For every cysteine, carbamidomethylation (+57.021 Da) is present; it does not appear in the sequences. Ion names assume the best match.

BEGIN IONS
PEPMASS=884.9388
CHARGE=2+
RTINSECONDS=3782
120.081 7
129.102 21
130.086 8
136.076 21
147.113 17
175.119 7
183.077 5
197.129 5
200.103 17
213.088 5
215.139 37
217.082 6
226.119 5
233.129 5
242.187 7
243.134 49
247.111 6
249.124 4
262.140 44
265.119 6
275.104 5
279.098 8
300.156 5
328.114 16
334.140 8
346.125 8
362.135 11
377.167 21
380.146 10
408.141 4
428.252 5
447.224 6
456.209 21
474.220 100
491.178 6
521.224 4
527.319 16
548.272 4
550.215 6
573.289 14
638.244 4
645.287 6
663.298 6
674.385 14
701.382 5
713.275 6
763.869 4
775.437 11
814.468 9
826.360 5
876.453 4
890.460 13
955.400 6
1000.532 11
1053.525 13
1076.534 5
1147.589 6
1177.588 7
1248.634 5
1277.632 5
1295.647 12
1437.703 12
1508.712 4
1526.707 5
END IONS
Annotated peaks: 474.220 = y4, 243.134 = b2, 262.140 = y2, 215.139 = a2, 129.102 = y1-H2O, 377.167 = y3, 456.209 = y4-H2O, 136.076 = Y immonium, 147.113 = y1, 328.114 = int. PN[Deamidated]D, 573.289 = y5, 1295.647 = b11, 362.135 = int. YDT-H2O, 1000.532 = y9, 380.146 = int. YDT, 814.468 = y7, 279.098 = int. YD, 130.086 = y1-NH3, 334.140 = int. FGE, 120.081 = F immonium, 242.187 = int. LK, 217.082 = int. DT, 955.400 = b8, 1147.589 = y10, 447.224 = int. FGEL, 826.360 = b7, 701.382 = y6, 428.252 = int. GELK, 1248.634 = y11, 197.129 = int. VP, 213.088 = int. PN[Deamidated], 300.156 = int. GEL, 1277.632 = b11-H2O, 1508.712 = y13-H2O, 408.141 = int. EYD, 249.124 = int. TF, 763.869 = y13 2+, 521.224 = b4
Sequence: IEYDTFGELKVPN[Deamidated]DK
Certainty: confident, 99%
Other possibilities: -
Chemical formula: C80H121N17O28
Theoretical neutral mass: 1767.8567 Da
Bonds covered: 12 of 14
Protein: Fumarate hydratase, mitochondrial (FH, P07954)
Protein's organism: Homo sapiens
Measured neutral mass: 1767.863 Da
Residues whose order the peaks leave open: I1-E2, Y3-D4

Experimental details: Organism(s): Homo sapiens. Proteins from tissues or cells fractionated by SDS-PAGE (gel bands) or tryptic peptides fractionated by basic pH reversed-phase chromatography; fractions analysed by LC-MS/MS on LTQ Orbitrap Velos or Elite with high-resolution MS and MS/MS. Conditions of this sample: clinical group: histologically normal; time: adult; material: testis; extract: basic reversed-phase peptide fractionation; method: basic reversed-phase fractionation, LTQ Orbitrap Elite; fraction: 06. Protein digestion was performed with trypsin. Fragmentation | HCD.